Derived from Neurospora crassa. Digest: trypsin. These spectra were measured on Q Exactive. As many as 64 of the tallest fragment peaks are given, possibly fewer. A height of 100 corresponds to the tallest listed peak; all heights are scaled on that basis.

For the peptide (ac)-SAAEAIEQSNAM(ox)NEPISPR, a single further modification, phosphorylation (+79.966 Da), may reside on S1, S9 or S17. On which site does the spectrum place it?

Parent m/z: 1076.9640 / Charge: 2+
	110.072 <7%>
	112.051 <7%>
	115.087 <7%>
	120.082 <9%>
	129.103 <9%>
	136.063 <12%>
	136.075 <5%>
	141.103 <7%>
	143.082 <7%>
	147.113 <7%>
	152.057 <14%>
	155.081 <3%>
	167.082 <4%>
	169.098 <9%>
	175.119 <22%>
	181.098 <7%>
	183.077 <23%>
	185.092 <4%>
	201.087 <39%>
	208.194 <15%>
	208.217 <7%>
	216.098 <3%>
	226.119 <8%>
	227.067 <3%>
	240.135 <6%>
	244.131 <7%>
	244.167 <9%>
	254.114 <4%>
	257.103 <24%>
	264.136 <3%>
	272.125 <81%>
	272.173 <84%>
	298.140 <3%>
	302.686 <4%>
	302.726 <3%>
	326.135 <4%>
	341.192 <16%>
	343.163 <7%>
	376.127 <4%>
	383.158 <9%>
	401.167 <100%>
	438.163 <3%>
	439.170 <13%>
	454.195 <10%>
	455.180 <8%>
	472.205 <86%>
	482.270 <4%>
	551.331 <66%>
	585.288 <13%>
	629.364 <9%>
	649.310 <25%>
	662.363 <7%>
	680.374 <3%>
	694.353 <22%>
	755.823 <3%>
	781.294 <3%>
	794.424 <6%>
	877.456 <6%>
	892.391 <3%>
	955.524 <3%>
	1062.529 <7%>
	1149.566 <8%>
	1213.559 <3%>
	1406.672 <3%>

The modification is on S17: (ac)-SAAEAIEQSNAM(ox)NEPIS(ph)PR. On the basis of y3 at 439.170, y5 at 649.310 and y7 at 892.391, the site that fits is S17, not S9. A modification at S17 accounts for b3 at 272.125, b4 at 401.167 and b5 at 472.205, whereas one at S1 does not.

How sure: very strong
Peak labels:
115.09: int(AA-28)
143.08: int(AA)
175.12: y1
183.08: b2-18
201.09: b2
216.10: int(QS)
244.13: a3
254.11: b3-18
272.13: b3
272.17: y2
341.19: y3-98
343.16: int(AAEA)
383.16: b4-18
401.17: b4
439.17: y3
454.20: b5-18
472.21: b5
551.33: y5-98
585.29: b6
649.31: y5
680.37: y6-98
892.39: y7
1213.56: y11-98